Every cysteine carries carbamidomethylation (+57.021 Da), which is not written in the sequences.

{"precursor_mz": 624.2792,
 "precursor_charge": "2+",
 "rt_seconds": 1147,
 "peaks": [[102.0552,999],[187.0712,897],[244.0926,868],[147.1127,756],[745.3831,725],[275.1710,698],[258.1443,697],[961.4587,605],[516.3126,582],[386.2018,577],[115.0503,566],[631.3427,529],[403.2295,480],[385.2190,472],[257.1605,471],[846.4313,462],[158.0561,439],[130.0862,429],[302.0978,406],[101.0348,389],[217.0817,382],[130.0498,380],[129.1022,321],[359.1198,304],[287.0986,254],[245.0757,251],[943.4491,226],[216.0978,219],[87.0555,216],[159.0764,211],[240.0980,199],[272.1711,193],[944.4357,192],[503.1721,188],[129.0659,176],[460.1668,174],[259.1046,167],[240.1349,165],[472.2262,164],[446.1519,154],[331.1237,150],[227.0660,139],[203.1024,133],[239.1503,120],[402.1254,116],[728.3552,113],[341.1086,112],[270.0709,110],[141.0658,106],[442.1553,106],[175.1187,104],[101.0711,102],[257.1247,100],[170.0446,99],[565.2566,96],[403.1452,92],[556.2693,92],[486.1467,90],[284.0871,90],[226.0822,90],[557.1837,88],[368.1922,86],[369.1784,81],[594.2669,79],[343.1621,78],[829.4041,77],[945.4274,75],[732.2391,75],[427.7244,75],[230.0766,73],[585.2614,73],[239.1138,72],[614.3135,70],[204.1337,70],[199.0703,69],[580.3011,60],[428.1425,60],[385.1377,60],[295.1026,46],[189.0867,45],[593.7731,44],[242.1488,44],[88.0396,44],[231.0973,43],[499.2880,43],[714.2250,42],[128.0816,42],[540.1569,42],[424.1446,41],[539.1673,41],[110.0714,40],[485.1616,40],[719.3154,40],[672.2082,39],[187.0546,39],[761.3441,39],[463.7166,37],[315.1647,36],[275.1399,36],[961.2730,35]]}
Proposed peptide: [+43.0058]-GGEDTNDLQQK
Match probability: 99%
PTMs: carbamylation on the N-terminus; Chemical formula: C48H78N16O23; Calculated monoisotopic mass: 1246.5426 Da; Cleavages seen: 10 of 10; Source protein: Protein Wiz (WIZ, O95785); Organism: Homo sapiens; Residues whose order the peaks leave open: none
Assigned peaks: y1 = 147.1127; y2 = 275.1710; y3 = 403.2295; y4 = 516.3126; y5 = 631.3427; y6 = 745.3831; y7 = 846.4313; y8 = 961.4587; b1 = 101.0348; b2 = 158.0561; b3 = 287.0986; b4 = 402.1254; b5 = 503.1721; b7 = 732.2391; y1-H2O = 129.1022; y1-NH3 = 130.0862; y2-H2O = 257.1605; y2-NH3 = 258.1443; y3-H2O = 385.2190; y3-NH3 = 386.2018; y4-NH3 = 499.2880; y5-NH3 = 614.3135; y6-NH3 = 728.3552; y7-NH3 = 829.4041; y8-H2O = 943.4491; y8-NH3 = 944.4357; y8-H2O 2+ = 472.2262; y10-H2O 2+ = 565.2566; b5-H2O = 485.1616; b7-H2O = 714.2250; a3 = 259.1046; int. GE-CO = 159.0764; int. GE = 187.0712; int. DT-CO = 189.0867; int. DT-H2O = 199.0703; int. TN = 216.0978; int. DT = 217.0817; int. ED-H2O = 227.0660; int. ND = 230.0766; int. LQ = 242.1488; int. ED = 245.0757; int. QQ = 257.1247; int. GED-H2O = 284.0871; int. GED = 302.0978; int. DTN = 331.1237; int. NDL = 343.1621; int. GEDT = 403.1452; int. DTND = 446.1519; int. EDTN = 460.1668; imm N = 87.0555; imm D = 88.0396; imm Q = 101.0711; imm E = 102.0552

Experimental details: The sample was sourced from Homo sapiens. The sample was digested using trypsin. Fragmented using HCD.